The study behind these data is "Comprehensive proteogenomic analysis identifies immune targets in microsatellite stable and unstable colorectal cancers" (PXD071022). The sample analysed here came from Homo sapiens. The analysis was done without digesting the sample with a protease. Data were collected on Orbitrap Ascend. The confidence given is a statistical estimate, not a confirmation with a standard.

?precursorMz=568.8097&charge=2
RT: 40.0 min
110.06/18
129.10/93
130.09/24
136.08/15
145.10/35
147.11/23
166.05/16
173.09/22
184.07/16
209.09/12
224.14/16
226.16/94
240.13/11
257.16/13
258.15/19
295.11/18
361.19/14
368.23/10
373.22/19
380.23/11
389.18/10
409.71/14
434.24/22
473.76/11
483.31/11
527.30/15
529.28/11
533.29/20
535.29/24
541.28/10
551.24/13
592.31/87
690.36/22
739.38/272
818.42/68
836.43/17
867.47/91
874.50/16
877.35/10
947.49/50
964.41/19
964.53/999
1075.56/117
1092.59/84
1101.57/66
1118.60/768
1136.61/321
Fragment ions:
y1 147.11
y4 535.29
y5 592.31
y6 739.38
y7 867.47
y7²⁺ 434.24
y8 964.53
y9²⁺ 533.29
b2 173.09
y1-H2O 129.10
y1-NH3 130.09
y2-H2O 257.16
y2-NH3 258.15
y8-NH3 947.49
b4-H2O 380.23
b5-H2O 527.30
a2 145.10
parent 1136.61
int PK 226.16
int PKF 373.22
int PYQ 389.18
int PKFGPY 690.36
imm Y 136.08
Match: ATPKFGPYQK 99%
PTMs: none
Elemental formula: C54H81N13O14
Calculated mass: 1135.6026 Da
Precursor error: +2.0 ppm
Intensity explained: 63%
Bond coverage: 7 of 9
From protein: Serine/threonine-protein kinase LATS2 (LATS2, Q9NRM7)
Order not shown by the fragments: P7-Q9